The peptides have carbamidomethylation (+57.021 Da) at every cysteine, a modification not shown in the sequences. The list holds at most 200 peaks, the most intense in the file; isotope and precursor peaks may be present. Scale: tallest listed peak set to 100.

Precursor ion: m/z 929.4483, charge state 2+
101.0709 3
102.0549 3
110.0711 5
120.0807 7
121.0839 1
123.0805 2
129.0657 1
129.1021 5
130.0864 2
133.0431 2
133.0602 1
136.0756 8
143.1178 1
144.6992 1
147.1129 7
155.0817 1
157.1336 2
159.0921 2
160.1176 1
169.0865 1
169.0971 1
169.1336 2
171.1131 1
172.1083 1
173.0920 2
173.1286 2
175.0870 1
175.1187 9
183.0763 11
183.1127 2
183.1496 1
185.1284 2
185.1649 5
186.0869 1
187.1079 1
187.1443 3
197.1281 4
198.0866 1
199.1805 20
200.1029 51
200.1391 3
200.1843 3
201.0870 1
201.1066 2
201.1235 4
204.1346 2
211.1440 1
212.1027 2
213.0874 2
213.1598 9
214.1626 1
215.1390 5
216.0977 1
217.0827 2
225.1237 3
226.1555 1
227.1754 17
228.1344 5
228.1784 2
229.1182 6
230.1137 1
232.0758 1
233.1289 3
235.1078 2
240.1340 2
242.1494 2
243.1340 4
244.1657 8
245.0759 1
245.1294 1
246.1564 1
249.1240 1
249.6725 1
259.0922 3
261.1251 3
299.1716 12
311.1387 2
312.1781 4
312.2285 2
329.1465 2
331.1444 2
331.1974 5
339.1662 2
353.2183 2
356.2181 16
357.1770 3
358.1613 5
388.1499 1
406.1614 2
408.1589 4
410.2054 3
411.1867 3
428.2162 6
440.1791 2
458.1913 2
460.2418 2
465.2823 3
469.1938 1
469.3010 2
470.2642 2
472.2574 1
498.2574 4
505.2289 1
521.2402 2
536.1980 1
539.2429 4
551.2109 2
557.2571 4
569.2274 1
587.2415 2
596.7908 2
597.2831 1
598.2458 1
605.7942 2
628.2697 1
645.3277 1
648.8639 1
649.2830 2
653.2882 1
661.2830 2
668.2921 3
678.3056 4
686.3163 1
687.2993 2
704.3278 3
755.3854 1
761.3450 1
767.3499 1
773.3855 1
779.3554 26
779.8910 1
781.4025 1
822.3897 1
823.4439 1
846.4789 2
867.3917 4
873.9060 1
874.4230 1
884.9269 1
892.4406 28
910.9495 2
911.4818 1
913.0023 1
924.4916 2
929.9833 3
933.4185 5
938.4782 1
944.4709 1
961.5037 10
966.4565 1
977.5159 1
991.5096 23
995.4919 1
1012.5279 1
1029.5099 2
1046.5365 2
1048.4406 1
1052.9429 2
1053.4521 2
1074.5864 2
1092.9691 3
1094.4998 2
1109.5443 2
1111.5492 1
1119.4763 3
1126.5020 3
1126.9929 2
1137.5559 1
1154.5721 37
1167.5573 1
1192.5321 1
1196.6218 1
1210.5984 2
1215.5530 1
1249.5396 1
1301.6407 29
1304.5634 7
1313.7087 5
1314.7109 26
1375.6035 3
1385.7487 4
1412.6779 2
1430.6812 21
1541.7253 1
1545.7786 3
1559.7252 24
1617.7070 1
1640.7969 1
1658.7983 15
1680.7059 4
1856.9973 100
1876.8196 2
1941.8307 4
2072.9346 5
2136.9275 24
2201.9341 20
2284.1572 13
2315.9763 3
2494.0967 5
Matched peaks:
* 147.1129 = y(1) +K
* 244.1657 = y(2) +P
* 331.1974 = y(3) +S
* 460.2418 = y(4) +E
* 678.3056 = y(5) +W(+31.99)
* 779.3554 = y(6) +T
* 892.4406 = y(7) +I
* 991.5096 = y(8) +V
* 1154.5721 = y(9) +Y
* 1301.6407 = y(10) +F
* 1430.6812 = y(11) +E
* 1559.7252 = y(12) +E
* 1658.7983 = y(13) +V
* 200.1029 = b(2) +AQ
* 299.1716 = b(3) +V
* 428.2162 = b(4) +E
* 557.2571 = b(5) +E
* 704.3278 = b(6) +F
* 867.3917 = b(7) +Y
* 966.4565 = b(8) +V
* 129.1021 = y(1)-H2O
* 130.0864 = y(1)-NH3
* 226.1555 = y(2)-H2O
* 661.2830 = y(5)-NH3
* 761.3450 = y(6)-H2O
* 874.4230 = y(7)-H2O
* 1137.5559 = y(9)-NH3
* 1412.6779 = y(11)-H2O
* 1541.7253 = y(12)-H2O
* 1640.7969 = y(13)-H2O
* 884.9269 = y(14)-H2O^2+
* 183.0763 = b(2)-NH3
* 410.2054 = b(4)-H2O
* 411.1867 = b(4)-NH3
* 539.2429 = b(5)-H2O
* 686.3163 = b(6)-H2O
* 687.2993 = b(6)-NH3
* 172.1083 = a(2)
* 185.1649 = internal VI-CO
* 187.1443 = internal IT-CO
* 197.1281 = internal IT-H2O
* 200.1391 = internal QV-CO
* 201.1235 = internal VE-CO
* 213.1598 = internal VI
* 215.1390 = internal IT
* 217.0827 = internal ES
* 228.1344 = internal QV
* 229.1182 = internal VE
* 259.0922 = internal EE
* 311.1387 = internal FY
* 339.1662 = internal QVE-H2O
* 357.1770 = internal QVE
* 358.1613 = internal VEE
* 388.1499 = internal EEF-H2O
* 406.1614 = internal EEF
* 440.1791 = internal EFY
* 505.2289 = internal VEEF
* 536.1980 = internal TW(+31.99)ES
* 569.2274 = internal EEFY
* 101.0709 = imm(Q)
* 102.0549 = imm(E)
* 120.0807 = imm(F)
* 136.0756 = imm(Y)
* 159.0921 = imm(W)
* 121.0839 = imm(F) 13C
* 214.1626 = internal VI 13C
Peptide: AQVEEFYVITW(+31.99)ESPK
Conf.: 90%
PTMs: dioxidation on W11
Molecular formula: C86H124N18O28
Calculated mass: 1856.8832 Da
Precursor mass error: -0.6 ppm
Explained intensity: 47%
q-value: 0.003
Measured neutral mass: 1856.882 Da
Stretches of unproven order: A1-Q2

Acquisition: Sample species: Nicotiana benthamiana. Experimental condition: material: leaf nuclear fractions and isolated Cajal bodies; extract: fluorescence-activated sorted nuclei and particles, crosslink reversed; method: label-free, Orbitrap Exploris 480, top20 HCD; pooled peak list. enzyme=trypsin. The software merged each recognised isotope cluster into one peak at charge 1.